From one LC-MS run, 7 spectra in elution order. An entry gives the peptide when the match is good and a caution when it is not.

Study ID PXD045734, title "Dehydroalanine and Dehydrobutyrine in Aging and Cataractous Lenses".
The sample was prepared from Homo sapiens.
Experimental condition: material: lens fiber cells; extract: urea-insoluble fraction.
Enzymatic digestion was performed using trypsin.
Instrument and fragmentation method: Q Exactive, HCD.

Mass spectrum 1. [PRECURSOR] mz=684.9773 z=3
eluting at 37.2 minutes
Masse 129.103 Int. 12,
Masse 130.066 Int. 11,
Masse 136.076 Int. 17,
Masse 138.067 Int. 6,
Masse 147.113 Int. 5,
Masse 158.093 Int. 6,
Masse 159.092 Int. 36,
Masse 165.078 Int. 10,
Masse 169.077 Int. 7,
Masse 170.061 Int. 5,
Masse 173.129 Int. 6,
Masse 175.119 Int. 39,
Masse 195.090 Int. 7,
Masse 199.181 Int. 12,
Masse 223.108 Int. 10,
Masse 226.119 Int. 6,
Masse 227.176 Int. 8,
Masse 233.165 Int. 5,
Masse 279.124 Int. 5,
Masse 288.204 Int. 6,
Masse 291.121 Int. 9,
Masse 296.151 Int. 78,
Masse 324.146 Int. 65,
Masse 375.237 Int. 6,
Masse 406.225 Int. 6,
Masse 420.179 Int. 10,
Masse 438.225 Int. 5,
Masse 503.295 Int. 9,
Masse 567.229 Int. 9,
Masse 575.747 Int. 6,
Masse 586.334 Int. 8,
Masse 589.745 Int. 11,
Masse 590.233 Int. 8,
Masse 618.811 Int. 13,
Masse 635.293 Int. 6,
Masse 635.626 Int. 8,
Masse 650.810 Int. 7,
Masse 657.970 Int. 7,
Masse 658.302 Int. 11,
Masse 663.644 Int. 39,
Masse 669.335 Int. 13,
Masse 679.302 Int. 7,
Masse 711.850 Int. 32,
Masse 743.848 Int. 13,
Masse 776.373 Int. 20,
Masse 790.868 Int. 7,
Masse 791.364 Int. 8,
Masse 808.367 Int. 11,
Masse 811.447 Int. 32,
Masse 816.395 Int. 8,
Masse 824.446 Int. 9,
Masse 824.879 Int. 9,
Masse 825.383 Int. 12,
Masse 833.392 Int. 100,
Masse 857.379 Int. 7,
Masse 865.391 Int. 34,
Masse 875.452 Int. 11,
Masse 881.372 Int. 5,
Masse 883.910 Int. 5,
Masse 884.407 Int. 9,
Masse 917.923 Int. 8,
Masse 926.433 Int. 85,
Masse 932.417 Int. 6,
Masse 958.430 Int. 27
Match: none found

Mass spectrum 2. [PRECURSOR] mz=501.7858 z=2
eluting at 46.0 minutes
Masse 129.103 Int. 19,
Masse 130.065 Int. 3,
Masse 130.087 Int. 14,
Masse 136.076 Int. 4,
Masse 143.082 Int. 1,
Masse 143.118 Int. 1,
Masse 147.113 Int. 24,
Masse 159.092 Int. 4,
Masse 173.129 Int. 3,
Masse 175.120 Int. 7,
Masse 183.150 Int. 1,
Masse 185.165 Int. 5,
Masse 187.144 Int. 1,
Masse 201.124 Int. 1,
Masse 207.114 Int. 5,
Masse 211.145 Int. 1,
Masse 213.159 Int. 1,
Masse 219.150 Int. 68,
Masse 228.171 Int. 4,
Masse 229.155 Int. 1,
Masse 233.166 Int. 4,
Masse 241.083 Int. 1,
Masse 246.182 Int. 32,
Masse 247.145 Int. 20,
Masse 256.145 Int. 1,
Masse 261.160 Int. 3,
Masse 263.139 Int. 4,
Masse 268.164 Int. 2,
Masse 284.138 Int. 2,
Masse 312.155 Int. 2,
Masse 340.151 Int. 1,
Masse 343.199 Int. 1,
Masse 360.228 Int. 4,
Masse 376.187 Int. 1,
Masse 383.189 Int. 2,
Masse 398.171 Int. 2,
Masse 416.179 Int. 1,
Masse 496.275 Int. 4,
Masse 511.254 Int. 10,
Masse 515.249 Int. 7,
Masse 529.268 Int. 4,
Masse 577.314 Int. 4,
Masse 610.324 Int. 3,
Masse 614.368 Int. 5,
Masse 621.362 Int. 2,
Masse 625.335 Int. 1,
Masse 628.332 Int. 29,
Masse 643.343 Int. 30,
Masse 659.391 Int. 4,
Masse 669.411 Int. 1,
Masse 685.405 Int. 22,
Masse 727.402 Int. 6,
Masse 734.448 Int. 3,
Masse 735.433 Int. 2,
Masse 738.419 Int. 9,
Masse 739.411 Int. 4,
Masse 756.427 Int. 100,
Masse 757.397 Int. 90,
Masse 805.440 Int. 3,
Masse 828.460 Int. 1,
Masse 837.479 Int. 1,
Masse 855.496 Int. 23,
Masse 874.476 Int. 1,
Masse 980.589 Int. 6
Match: FVIFLDVK + a sodium ion in place of a proton (+21.982 Da) (site open) [fairly high, 90%]
Fragment assignments:
Masse 129.103 Int. 19 y(1)-H2O,
Masse 130.065 Int. 3 unknown,
Masse 130.087 Int. 14 y(1)-NH3,
Masse 136.076 Int. 4 unknown,
Masse 143.082 Int. 1 unknown,
Masse 143.118 Int. 1 unknown,
Masse 147.113 Int. 24 y(1),
Masse 159.092 Int. 4 unknown,
Masse 173.129 Int. 3 unknown,
Masse 175.120 Int. 7 unknown,
Masse 183.150 Int. 1 unknown,
Masse 185.165 Int. 5 int. VI-CO,
Masse 187.144 Int. 1 unknown,
Masse 201.124 Int. 1 unknown,
Masse 207.114 Int. 5 unknown,
Masse 211.145 Int. 1 unknown,
Masse 213.159 Int. 1 int. VI,
Masse 219.150 Int. 68 a(2),
Masse 228.171 Int. 4 y(2)-H2O,
Masse 229.155 Int. 1 y(2)-NH3,
Masse 233.166 Int. 4 int. IF-CO,
Masse 241.083 Int. 1 unknown,
Masse 246.182 Int. 32 y(2),
Masse 247.145 Int. 20 b(2),
Masse 256.145 Int. 1 unknown,
Masse 261.160 Int. 3 int. IF,
Masse 263.139 Int. 4 unknown,
Masse 268.164 Int. 2 unknown,
Masse 284.138 Int. 2 unknown,
Masse 312.155 Int. 2 unknown,
Masse 340.151 Int. 1 unknown,
Masse 343.199 Int. 1 unknown,
Masse 360.228 Int. 4 b(3),
Masse 376.187 Int. 1 unknown,
Masse 383.189 Int. 2 y(3),
Masse 398.171 Int. 2 int. FLD(na),
Masse 416.179 Int. 1 unknown,
Masse 496.275 Int. 4 y(4),
Masse 511.254 Int. 10 int. IFLD(na),
Masse 515.249 Int. 7 unknown,
Masse 529.268 Int. 4 unknown,
Masse 577.314 Int. 4 unknown,
Masse 610.324 Int. 3 unknown,
Masse 614.368 Int. 5 unknown,
Masse 621.362 Int. 2 unknown,
Masse 625.335 Int. 1 y(5)-H2O,
Masse 628.332 Int. 29 unknown,
Masse 643.343 Int. 30 y(5),
Masse 659.391 Int. 4 unknown,
Masse 669.411 Int. 1 unknown,
Masse 685.405 Int. 22 unknown,
Masse 727.402 Int. 6 unknown,
Masse 734.448 Int. 3 unknown,
Masse 735.433 Int. 2 unknown,
Masse 738.419 Int. 9 y(6)-H2O,
Masse 739.411 Int. 4 unknown,
Masse 756.427 Int. 100 y(6),
Masse 757.397 Int. 90 b(6),
Masse 805.440 Int. 3 unknown,
Masse 828.460 Int. 1 unknown,
Masse 837.479 Int. 1 y(7)-H2O,
Masse 855.496 Int. 23 y(7),
Masse 874.476 Int. 1 unknown,
Masse 980.589 Int. 6 unknown

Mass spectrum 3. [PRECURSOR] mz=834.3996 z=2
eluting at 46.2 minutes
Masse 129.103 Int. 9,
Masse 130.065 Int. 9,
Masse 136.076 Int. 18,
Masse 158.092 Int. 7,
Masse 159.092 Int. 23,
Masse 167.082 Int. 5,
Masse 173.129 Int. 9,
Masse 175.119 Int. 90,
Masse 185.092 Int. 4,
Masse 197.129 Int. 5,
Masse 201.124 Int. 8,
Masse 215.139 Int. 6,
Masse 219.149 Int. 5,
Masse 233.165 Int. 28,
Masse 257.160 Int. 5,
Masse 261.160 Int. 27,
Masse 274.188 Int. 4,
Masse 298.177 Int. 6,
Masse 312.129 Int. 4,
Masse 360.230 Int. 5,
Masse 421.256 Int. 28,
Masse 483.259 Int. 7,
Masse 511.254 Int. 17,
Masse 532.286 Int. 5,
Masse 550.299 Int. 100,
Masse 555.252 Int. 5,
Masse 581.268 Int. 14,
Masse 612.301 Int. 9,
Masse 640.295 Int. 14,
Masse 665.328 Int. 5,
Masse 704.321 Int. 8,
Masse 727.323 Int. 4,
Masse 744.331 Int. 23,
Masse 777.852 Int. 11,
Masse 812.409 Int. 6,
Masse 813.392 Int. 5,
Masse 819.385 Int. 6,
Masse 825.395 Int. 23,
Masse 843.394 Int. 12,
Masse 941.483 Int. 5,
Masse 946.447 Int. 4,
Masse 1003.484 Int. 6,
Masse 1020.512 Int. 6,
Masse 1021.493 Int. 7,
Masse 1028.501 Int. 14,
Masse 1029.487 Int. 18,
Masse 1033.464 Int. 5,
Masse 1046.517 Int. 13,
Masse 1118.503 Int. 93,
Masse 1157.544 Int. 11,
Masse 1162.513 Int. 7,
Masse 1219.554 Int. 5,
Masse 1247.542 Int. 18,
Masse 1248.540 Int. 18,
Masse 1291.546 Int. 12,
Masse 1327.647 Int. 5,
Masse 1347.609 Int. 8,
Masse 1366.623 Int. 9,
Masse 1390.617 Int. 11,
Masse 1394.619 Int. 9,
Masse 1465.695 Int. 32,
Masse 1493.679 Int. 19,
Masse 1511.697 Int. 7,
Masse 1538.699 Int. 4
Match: IFVEESIYDEFVR, carrying a sodium ion in place of a proton (+21.982 Da) at an undetermined site [fairly high, 90%]
Fragment assignments:
Masse 129.103 Int. 9 unknown,
Masse 130.065 Int. 9 unknown,
Masse 136.076 Int. 18 Y immonium,
Masse 158.092 Int. 7 y(1)-NH3,
Masse 159.092 Int. 23 unknown,
Masse 167.082 Int. 5 unknown,
Masse 173.129 Int. 9 int. SI-CO,
Masse 175.119 Int. 90 y(1),
Masse 185.092 Int. 4 unknown,
Masse 197.129 Int. 5 unknown,
Masse 201.124 Int. 8 int. SI,
Masse 215.139 Int. 6 unknown,
Masse 219.149 Int. 5 unknown,
Masse 233.165 Int. 28 a(2),
Masse 257.160 Int. 5 y(2)-NH3,
Masse 261.160 Int. 27 b(2),
Masse 274.188 Int. 4 y(2),
Masse 298.177 Int. 6 unknown,
Masse 312.129 Int. 4 unknown,
Masse 360.230 Int. 5 b(3),
Masse 421.256 Int. 28 y(3),
Masse 483.259 Int. 7 a(4),
Masse 511.254 Int. 17 b(4),
Masse 532.286 Int. 5 y(4)-H2O,
Masse 550.299 Int. 100 y(4),
Masse 555.252 Int. 5 unknown,
Masse 581.268 Int. 14 unknown,
Masse 612.301 Int. 9 a(5),
Masse 640.295 Int. 14 b(5),
Masse 665.328 Int. 5 y(5),
Masse 704.321 Int. 8 y(11) 2+,
Masse 727.323 Int. 4 b(6),
Masse 744.331 Int. 23 unknown,
Masse 777.852 Int. 11 y(12) 2+,
Masse 812.409 Int. 6 unknown,
Masse 813.392 Int. 5 unknown,
Masse 819.385 Int. 6 unknown,
Masse 825.395 Int. 23 p-H2O 2+,
Masse 843.394 Int. 12 unknown,
Masse 941.483 Int. 5 y(7),
Masse 946.447 Int. 4 unknown,
Masse 1003.484 Int. 6 b(8),
Masse 1020.512 Int. 6 unknown,
Masse 1021.493 Int. 7 unknown,
Masse 1028.501 Int. 14 y(8),
Masse 1029.487 Int. 18 unknown,
Masse 1033.464 Int. 5 unknown,
Masse 1046.517 Int. 13 unknown,
Masse 1118.503 Int. 93 b(9),
Masse 1157.544 Int. 11 y(9),
Masse 1162.513 Int. 7 unknown,
Masse 1219.554 Int. 5 a(10),
Masse 1247.542 Int. 18 b(10),
Masse 1248.540 Int. 18 b(10) isotope,
Masse 1291.546 Int. 12 y(10)-NH3,
Masse 1327.647 Int. 5 unknown,
Masse 1347.609 Int. 8 unknown,
Masse 1366.623 Int. 9 a(11),
Masse 1390.617 Int. 11 y(11)-NH3,
Masse 1394.619 Int. 9 b(11),
Masse 1465.695 Int. 32 a(12),
Masse 1493.679 Int. 19 b(12),
Masse 1511.697 Int. 7 unknown,
Masse 1538.699 Int. 4 unknown

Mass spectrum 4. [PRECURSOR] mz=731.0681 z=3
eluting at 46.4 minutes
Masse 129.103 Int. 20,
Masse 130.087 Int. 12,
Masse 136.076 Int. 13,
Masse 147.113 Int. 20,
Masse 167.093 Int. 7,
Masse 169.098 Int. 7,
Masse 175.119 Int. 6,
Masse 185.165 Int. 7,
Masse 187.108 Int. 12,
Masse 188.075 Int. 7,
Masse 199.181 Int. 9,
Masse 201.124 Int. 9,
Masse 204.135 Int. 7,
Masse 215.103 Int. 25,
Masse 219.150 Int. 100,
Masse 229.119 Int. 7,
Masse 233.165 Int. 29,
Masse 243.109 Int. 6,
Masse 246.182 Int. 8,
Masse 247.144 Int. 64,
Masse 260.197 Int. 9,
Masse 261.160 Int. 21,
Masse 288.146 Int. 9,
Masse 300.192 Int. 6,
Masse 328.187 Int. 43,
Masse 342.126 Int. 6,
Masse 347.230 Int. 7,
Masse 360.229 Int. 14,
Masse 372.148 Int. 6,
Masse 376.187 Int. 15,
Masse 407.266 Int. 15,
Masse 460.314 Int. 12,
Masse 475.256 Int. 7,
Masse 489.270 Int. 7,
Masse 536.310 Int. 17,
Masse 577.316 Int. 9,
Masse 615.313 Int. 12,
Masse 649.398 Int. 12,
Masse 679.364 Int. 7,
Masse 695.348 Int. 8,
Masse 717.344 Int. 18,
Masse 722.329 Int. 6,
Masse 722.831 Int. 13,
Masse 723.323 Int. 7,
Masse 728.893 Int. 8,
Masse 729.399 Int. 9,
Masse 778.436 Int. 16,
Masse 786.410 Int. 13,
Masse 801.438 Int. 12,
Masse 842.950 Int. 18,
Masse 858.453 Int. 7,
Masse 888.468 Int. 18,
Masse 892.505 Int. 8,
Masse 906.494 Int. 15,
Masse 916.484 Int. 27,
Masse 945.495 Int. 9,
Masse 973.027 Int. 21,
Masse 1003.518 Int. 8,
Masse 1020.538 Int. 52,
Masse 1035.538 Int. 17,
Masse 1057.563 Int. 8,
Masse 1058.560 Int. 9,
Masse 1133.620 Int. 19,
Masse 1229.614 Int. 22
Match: FVIFLDVKH(cam)FSPEDLTVK [medium, 75%]
Fragment assignments:
Masse 129.103 Int. 20 y(1)-H2O,
Masse 130.087 Int. 12 y(1)-NH3,
Masse 136.076 Int. 13 unknown,
Masse 147.113 Int. 20 y(1),
Masse 167.093 Int. 7 unknown,
Masse 169.098 Int. 7 unknown,
Masse 175.119 Int. 6 unknown,
Masse 185.165 Int. 7 unknown,
Masse 187.108 Int. 12 int. DV-CO,
Masse 188.075 Int. 7 unknown,
Masse 199.181 Int. 9 unknown,
Masse 201.124 Int. 9 int. TV,
Masse 204.135 Int. 7 unknown,
Masse 215.103 Int. 25 int. DV,
Masse 219.150 Int. 100 a(2),
Masse 229.119 Int. 7 int. LD,
Masse 233.165 Int. 29 int. IF-CO,
Masse 243.109 Int. 6 unknown,
Masse 246.182 Int. 8 y(2),
Masse 247.144 Int. 64 b(2),
Masse 260.197 Int. 9 unknown,
Masse 261.160 Int. 21 int. IF,
Masse 288.146 Int. 9 unknown,
Masse 300.192 Int. 6 unknown,
Masse 328.187 Int. 43 int. LDV,
Masse 342.126 Int. 6 unknown,
Masse 347.230 Int. 7 y(3),
Masse 360.229 Int. 14 b(3),
Masse 372.148 Int. 6 unknown,
Masse 376.187 Int. 15 int. FLD,
Masse 407.266 Int. 15 unknown,
Masse 460.314 Int. 12 y(4),
Masse 475.256 Int. 7 int. FLDV,
Masse 489.270 Int. 7 int. IFLD,
Masse 536.310 Int. 17 unknown,
Masse 577.316 Int. 9 unknown,
Masse 615.313 Int. 12 y(10) 2+,
Masse 649.398 Int. 12 unknown,
Masse 679.364 Int. 7 y(11) 2+,
Masse 695.348 Int. 8 unknown,
Masse 717.344 Int. 18 unknown,
Masse 722.329 Int. 6 unknown,
Masse 722.831 Int. 13 unknown,
Masse 723.323 Int. 7 unknown,
Masse 728.893 Int. 8 y(12) 2+,
Masse 729.399 Int. 9 y(12) 2+ isotope,
Masse 778.436 Int. 16 unknown,
Masse 786.410 Int. 13 y(13) 2+,
Masse 801.438 Int. 12 y(7),
Masse 842.950 Int. 18 y(14) 2+,
Masse 858.453 Int. 7 unknown,
Masse 888.468 Int. 18 y(8),
Masse 892.505 Int. 8 unknown,
Masse 906.494 Int. 15 unknown,
Masse 916.484 Int. 27 y(15) 2+,
Masse 945.495 Int. 9 unknown,
Masse 973.027 Int. 21 y(16) 2+,
Masse 1003.518 Int. 8 unknown,
Masse 1020.538 Int. 52 unknown,
Masse 1035.538 Int. 17 y(9),
Masse 1057.563 Int. 8 unknown,
Masse 1058.560 Int. 9 unknown,
Masse 1133.620 Int. 19 unknown,
Masse 1229.614 Int. 22 y(10)

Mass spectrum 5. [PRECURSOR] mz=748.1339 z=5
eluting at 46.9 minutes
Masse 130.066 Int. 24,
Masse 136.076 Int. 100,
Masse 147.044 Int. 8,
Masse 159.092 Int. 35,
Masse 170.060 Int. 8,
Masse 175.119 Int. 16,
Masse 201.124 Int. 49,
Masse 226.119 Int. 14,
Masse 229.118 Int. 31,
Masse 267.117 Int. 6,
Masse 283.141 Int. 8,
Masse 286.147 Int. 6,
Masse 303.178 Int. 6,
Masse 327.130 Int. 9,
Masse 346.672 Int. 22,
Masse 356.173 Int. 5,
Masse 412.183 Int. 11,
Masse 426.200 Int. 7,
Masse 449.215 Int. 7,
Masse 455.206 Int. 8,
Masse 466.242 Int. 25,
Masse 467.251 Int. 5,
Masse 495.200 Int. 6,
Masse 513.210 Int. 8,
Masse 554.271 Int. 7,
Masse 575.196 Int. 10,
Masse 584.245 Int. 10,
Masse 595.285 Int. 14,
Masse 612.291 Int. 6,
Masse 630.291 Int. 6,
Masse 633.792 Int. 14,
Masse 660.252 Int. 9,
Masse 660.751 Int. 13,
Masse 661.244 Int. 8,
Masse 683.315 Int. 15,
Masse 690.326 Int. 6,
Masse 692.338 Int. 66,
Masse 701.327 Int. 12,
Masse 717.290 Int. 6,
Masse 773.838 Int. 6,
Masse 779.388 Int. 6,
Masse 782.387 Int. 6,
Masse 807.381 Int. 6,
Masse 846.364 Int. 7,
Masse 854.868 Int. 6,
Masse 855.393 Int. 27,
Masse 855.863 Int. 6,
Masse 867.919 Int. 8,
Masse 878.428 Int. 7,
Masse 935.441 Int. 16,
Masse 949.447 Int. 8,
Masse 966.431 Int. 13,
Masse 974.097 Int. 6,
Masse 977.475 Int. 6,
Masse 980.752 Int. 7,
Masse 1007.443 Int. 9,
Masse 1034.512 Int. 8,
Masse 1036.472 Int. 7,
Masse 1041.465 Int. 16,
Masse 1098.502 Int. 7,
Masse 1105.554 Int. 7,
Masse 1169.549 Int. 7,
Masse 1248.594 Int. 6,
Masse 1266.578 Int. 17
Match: no peptide assigned

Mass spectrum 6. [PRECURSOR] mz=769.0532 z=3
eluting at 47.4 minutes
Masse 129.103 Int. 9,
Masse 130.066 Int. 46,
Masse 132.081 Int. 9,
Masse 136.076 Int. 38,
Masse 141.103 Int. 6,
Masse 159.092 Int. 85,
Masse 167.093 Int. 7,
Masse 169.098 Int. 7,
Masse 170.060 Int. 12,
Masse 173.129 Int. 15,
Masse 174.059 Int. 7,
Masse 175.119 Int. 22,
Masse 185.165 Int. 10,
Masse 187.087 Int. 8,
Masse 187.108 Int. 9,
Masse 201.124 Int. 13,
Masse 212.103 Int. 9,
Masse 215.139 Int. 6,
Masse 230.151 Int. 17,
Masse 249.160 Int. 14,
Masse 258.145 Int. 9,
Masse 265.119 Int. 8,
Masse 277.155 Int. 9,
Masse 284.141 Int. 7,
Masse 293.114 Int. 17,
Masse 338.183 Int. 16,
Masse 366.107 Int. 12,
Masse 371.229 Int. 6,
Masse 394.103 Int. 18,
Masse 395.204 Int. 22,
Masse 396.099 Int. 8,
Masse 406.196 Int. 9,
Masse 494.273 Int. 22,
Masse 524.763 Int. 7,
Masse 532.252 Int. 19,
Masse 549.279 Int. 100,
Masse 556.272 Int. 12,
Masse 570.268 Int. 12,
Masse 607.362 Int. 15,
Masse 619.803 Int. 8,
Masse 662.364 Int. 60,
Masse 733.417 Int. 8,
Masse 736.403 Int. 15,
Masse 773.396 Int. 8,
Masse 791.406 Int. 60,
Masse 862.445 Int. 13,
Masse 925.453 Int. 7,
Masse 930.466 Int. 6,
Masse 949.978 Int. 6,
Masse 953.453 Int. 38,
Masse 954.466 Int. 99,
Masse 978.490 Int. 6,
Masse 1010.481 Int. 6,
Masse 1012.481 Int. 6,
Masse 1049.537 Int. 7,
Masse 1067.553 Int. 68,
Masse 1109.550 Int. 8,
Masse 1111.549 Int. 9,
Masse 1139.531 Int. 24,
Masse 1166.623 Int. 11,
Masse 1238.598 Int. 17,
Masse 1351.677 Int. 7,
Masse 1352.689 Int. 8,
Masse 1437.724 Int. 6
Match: SLH(cam)VLEGC(cam)WVLYELPNYR [low, 60%]; (cam)-SLHVLEGC(cam)WVLYELPNYR [very low, 10%]
Same sequence; the site is what is uncertain.
Fragment assignments for the leading candidate:
Masse 129.103 Int. 9 unknown,
Masse 130.066 Int. 46 unknown,
Masse 132.081 Int. 9 unknown,
Masse 136.076 Int. 38 Y immonium,
Masse 141.103 Int. 6 unknown,
Masse 159.092 Int. 85 W immonium,
Masse 167.093 Int. 7 unknown,
Masse 169.098 Int. 7 unknown,
Masse 170.060 Int. 12 unknown,
Masse 173.129 Int. 15 a(2),
Masse 174.059 Int. 7 unknown,
Masse 175.119 Int. 22 y(1),
Masse 185.165 Int. 10 unknown,
Masse 187.087 Int. 8 unknown,
Masse 187.108 Int. 9 unknown,
Masse 201.124 Int. 13 b(2),
Masse 212.103 Int. 9 int. PN,
Masse 215.139 Int. 6 unknown,
Masse 230.151 Int. 17 unknown,
Masse 249.160 Int. 14 int. LY-CO,
Masse 258.145 Int. 9 unknown,
Masse 265.119 Int. 8 int. YE-CO,
Masse 277.155 Int. 9 int. LY,
Masse 284.141 Int. 7 unknown,
Masse 293.114 Int. 17 int. YE,
Masse 338.183 Int. 16 y(2),
Masse 366.107 Int. 12 unknown,
Masse 371.229 Int. 6 unknown,
Masse 394.103 Int. 18 unknown,
Masse 395.204 Int. 22 b(3),
Masse 396.099 Int. 8 unknown,
Masse 406.196 Int. 9 int. LYE,
Masse 494.273 Int. 22 b(4),
Masse 524.763 Int. 7 unknown,
Masse 532.252 Int. 19 y(4)-NH3,
Masse 549.279 Int. 100 y(4),
Masse 556.272 Int. 12 unknown,
Masse 570.268 Int. 12 b(9) 2+,
Masse 607.362 Int. 15 b(5),
Masse 619.803 Int. 8 b(10) 2+,
Masse 662.364 Int. 60 y(5),
Masse 733.417 Int. 8 unknown,
Masse 736.403 Int. 15 b(6),
Masse 773.396 Int. 8 y(6)-H2O,
Masse 791.406 Int. 60 y(6),
Masse 862.445 Int. 13 unknown,
Masse 925.453 Int. 7 a(8),
Masse 930.466 Int. 6 unknown,
Masse 949.978 Int. 6 unknown,
Masse 953.453 Int. 38 b(8),
Masse 954.466 Int. 99 y(7),
Masse 978.490 Int. 6 unknown,
Masse 1010.481 Int. 6 unknown,
Masse 1012.481 Int. 6 unknown,
Masse 1049.537 Int. 7 y(8)-H2O,
Masse 1067.553 Int. 68 y(8),
Masse 1109.550 Int. 8 unknown,
Masse 1111.549 Int. 9 unknown,
Masse 1139.531 Int. 24 b(9),
Masse 1166.623 Int. 11 y(9),
Masse 1238.598 Int. 17 b(10),
Masse 1351.677 Int. 7 b(11),
Masse 1352.689 Int. 8 y(10),
Masse 1437.724 Int. 6 unknown

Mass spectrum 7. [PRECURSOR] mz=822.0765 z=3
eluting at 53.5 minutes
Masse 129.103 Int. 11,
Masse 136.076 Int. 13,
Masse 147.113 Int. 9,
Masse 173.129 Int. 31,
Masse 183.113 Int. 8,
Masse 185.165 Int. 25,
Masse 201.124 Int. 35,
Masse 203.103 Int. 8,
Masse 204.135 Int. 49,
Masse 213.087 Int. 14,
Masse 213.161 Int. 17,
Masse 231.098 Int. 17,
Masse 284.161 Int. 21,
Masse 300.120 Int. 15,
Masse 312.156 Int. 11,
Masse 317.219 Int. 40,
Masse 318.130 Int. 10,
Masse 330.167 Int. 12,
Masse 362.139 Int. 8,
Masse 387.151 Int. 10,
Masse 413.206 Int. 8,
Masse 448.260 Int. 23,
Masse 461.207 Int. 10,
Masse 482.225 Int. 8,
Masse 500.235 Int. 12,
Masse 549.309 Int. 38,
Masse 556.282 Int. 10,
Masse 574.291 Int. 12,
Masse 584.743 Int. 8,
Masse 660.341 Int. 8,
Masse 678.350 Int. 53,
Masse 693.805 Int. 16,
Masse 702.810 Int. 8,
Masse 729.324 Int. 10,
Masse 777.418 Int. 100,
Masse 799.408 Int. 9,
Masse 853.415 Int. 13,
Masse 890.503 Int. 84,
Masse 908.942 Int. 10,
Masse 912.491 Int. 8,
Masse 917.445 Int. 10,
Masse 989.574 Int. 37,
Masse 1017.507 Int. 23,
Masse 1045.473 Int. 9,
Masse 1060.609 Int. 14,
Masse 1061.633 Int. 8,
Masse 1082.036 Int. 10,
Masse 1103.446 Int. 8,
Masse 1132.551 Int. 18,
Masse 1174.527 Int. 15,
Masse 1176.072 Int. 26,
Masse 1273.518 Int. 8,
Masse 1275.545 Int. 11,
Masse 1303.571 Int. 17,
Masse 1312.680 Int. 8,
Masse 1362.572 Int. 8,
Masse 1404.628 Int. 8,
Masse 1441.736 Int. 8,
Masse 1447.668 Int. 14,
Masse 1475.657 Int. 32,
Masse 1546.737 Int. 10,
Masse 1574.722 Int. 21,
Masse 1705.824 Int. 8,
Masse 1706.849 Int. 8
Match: ISTESIQTYEETAVIVETMIGK with a sodium ion in place of a proton (+21.982 Da) (unlocalised) [fairly high, 90%]
Fragment assignments:
Masse 129.103 Int. 11 y(1)-H2O,
Masse 136.076 Int. 13 Y immonium,
Masse 147.113 Int. 9 y(1),
Masse 173.129 Int. 31 a(2),
Masse 183.113 Int. 8 b(2)-H2O,
Masse 185.165 Int. 25 int. VI-CO,
Masse 201.124 Int. 35 b(2),
Masse 203.103 Int. 8 int. TE-CO,
Masse 204.135 Int. 49 y(2),
Masse 213.087 Int. 14 int. TE-H2O,
Masse 213.161 Int. 17 int. VI,
Masse 231.098 Int. 17 int. TE,
Masse 284.161 Int. 21 b(3)-H2O,
Masse 300.120 Int. 15 int. STE-H2O,
Masse 312.156 Int. 11 int. ESI-H2O,
Masse 317.219 Int. 40 y(3),
Masse 318.130 Int. 10 int. STE,
Masse 330.167 Int. 12 int. ESI,
Masse 362.139 Int. 8 int. ETM,
Masse 387.151 Int. 10 unknown,
Masse 413.206 Int. 8 b(4)-H2O,
Masse 448.260 Int. 23 y(4),
Masse 461.207 Int. 10 int. VETM,
Masse 482.225 Int. 8 unknown,
Masse 500.235 Int. 12 b(5)-H2O,
Masse 549.309 Int. 38 y(5),
Masse 556.282 Int. 10 unknown,
Masse 574.291 Int. 12 unknown,
Masse 584.743 Int. 8 unknown,
Masse 660.341 Int. 8 y(6)-H2O,
Masse 678.350 Int. 53 y(6),
Masse 693.805 Int. 16 unknown,
Masse 702.810 Int. 8 unknown,
Masse 729.324 Int. 10 unknown,
Masse 777.418 Int. 100 y(7),
Masse 799.408 Int. 9 unknown,
Masse 853.415 Int. 13 y(15) 2+,
Masse 890.503 Int. 84 y(8),
Masse 908.942 Int. 10 y(16)-NH3 2+,
Masse 912.491 Int. 8 unknown,
Masse 917.445 Int. 10 y(16) 2+,
Masse 989.574 Int. 37 y(9),
Masse 1017.507 Int. 23 y(18) 2+,
Masse 1045.473 Int. 9 unknown,
Masse 1060.609 Int. 14 y(10),
Masse 1061.633 Int. 8 unknown,
Masse 1082.036 Int. 10 y(19) 2+,
Masse 1103.446 Int. 8 unknown,
Masse 1132.551 Int. 18 y(20) 2+,
Masse 1174.527 Int. 15 b(10),
Masse 1176.072 Int. 26 y(21) 2+,
Masse 1273.518 Int. 8 unknown,
Masse 1275.545 Int. 11 unknown,
Masse 1303.571 Int. 17 b(11),
Masse 1312.680 Int. 8 unknown,
Masse 1362.572 Int. 8 unknown,
Masse 1404.628 Int. 8 b(12),
Masse 1441.736 Int. 8 y(13),
Masse 1447.668 Int. 14 a(13),
Masse 1475.657 Int. 32 b(13),
Masse 1546.737 Int. 10 a(14),
Masse 1574.722 Int. 21 b(14),
Masse 1705.824 Int. 8 y(15),
Masse 1706.849 Int. 8 unknown